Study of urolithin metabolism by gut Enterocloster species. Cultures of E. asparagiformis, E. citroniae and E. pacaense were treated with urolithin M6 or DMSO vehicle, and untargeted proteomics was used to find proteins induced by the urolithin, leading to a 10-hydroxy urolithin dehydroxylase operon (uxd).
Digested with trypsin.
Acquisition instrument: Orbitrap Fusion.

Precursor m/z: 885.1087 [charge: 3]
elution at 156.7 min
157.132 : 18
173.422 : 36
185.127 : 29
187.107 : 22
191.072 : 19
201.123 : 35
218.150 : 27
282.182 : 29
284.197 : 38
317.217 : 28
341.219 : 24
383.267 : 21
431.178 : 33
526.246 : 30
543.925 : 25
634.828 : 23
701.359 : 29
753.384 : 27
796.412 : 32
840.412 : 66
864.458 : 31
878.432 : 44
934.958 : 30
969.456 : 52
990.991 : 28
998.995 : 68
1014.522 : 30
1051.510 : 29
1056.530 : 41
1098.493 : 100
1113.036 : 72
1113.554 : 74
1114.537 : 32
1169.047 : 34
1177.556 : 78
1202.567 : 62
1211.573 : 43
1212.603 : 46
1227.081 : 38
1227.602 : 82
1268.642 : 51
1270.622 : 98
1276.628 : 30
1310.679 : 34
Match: ISVEDIQDSVEKVLEESGYTDVAK
Confidence: high
Modifications: none
Elemental formula: C114H185N27O45
Calculated mass: 2652.3018 Da
Explained intensity: 50%
Measured neutral mass: 2652.304 Da
Order taken from the database: D5-I6, D8-V13, G18-D21, A23-K24
Annotation: internal SV 187.107 | b(2) 201.123 | y(2) 218.150 | b(3)-18 282.182 | y(3) 317.217 | internal SVED 431.178 | b(5)-18 526.246 | y(7) 753.384 | y(8) 840.412 | y(17)^2 934.958 | y(9) 969.456 | y(18)^2 998.995 | y(10) 1098.493 | y(20)^2 1113.036 | b(21)^2 1169.047 | y(21)^2 1177.556 | y(11) 1211.573 | y(22)^2 1227.081 | y(23)^2 1270.622